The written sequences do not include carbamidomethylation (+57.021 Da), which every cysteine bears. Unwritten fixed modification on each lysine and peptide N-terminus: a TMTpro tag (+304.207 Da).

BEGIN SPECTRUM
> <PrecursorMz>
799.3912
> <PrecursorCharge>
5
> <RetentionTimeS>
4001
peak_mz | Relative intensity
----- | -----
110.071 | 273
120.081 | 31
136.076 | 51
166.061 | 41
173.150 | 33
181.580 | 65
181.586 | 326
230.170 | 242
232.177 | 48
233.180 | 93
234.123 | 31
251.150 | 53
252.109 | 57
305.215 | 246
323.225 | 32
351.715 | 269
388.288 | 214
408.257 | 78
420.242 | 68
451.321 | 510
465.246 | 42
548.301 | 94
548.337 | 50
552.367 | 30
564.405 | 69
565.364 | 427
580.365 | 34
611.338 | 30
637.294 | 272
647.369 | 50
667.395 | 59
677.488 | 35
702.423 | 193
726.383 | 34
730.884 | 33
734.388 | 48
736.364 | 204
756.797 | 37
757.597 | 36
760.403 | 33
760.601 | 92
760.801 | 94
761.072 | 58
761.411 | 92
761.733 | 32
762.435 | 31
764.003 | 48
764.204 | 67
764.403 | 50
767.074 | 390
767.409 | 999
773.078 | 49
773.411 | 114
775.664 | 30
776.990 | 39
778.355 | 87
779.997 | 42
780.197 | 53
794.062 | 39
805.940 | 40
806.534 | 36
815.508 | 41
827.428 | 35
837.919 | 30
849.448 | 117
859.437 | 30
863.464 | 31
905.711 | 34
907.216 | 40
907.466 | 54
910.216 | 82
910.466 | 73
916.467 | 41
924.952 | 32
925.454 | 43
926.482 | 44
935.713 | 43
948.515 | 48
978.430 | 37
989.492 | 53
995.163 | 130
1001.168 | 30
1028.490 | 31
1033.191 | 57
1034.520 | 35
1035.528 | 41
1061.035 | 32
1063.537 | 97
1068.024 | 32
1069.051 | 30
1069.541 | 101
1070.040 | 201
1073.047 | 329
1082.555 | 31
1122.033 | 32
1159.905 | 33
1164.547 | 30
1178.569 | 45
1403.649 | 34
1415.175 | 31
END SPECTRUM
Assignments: y1 = 451.321; y2 = 565.364; y3 = 702.423; y3^2 = 351.715; y4 = 815.508; y4^2 = 408.257; b1 = 465.246; b3 = 637.294; b4 = 736.364; b5 = 849.448; b6 = 948.515; b7 = 1063.537; b8 = 1178.569; b9^2 = 805.940; y2-17 = 548.337; int VDDK = 762.435; H immonium = 110.071; tag ion = 305.215
First choice: CGDVIVDDKNGS(ph)DKDS(ph)GNNDIHNK, probability 99%
PTMs: phosphorylation on S12 and phosphorylation on S16
Theoretical neutral mass: 3991.9130 Da
Explained intensity: 32%
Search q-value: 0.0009
From protein: carnosine N-methyltransferase (PF3D7_0309300, O77329)
Precursor neutral mass: 3991.920 Da

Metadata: Sample source (organism): Plasmodium falciparum 3D7. Experimental condition: strain: 3D7; material: schizonts; treatment: compound 2 for 2 h then washout for 15 min; extract: phosphopeptides (SMOAC TiO2 and Fe-NTA), high pH reversed-phase fraction; tmt mix: PKG-GFP control, pkg T695A and pkg T695E lines (rapamycin treated), 3 biological x 2 technical replicates; fraction: 4. Digested with trypsin. Instrument and fragmentation method: Orbitrap Eclipse, HCD.